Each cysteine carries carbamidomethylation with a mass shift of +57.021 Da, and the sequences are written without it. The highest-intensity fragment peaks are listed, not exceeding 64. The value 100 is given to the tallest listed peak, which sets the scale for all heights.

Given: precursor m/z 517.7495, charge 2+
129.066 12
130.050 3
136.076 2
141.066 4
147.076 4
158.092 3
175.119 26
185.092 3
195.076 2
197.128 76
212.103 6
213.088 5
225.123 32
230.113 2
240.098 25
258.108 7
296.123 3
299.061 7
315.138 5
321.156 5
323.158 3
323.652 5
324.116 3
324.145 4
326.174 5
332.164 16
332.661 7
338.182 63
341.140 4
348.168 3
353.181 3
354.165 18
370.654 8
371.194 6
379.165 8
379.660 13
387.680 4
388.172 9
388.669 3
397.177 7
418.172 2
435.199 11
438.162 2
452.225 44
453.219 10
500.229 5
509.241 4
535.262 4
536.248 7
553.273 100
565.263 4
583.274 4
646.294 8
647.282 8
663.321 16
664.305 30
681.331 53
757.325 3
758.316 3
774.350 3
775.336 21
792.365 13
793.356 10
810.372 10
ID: (pyro)-QLEQTNYR - high, 99%
Mods: cyclisation to pyroglutamate on the N-terminus
Elemental formula: C44H67N13O16
Theoretical neutral mass: 1033.4829 Da
Protein's organism: Homo sapiens
Measured neutral mass: 1033.484 Da
Order not fixed by the main ion series: Q1-L2
Identified fragments:
| m/z | ion |
|---|---|
| 175.119 | y1 |
| 338.182 | y2 |
| 452.225 | y3 |
| 553.273 | y4 |
| 681.331 | y5 |
| 810.372 | y6 |
| 225.123 | b2 |
| 354.165 | b3 |
| 583.274 | b5 |
| 158.092 | y1-NH3 |
| 321.156 | y2-NH3 |
| 435.199 | y3-NH3 |
| 535.262 | y4-H2O |
| 536.248 | y4-NH3 |
| 663.321 | y5-H2O |
| 664.305 | y5-NH3 |
| 332.164 | y5-H2O++ |
| 792.365 | y6-H2O |
| 397.177 | y6-NH3++ |
| 565.263 | b5-H2O |
| 197.128 | a2 |
| 326.174 | a3 |
| 212.103 | internal-QT-H2O |
| 230.113 | internal-QT |
| 240.098 | internal-EQ-H2O |
| 258.108 | internal-EQ |
| 353.181 | internal-LEQ-H2O |
| 371.194 | internal-LEQ |
| 136.076 | imm. Y |

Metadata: The material is from Homo sapiens. The protease used was trypsin. Fragmentation | HCD.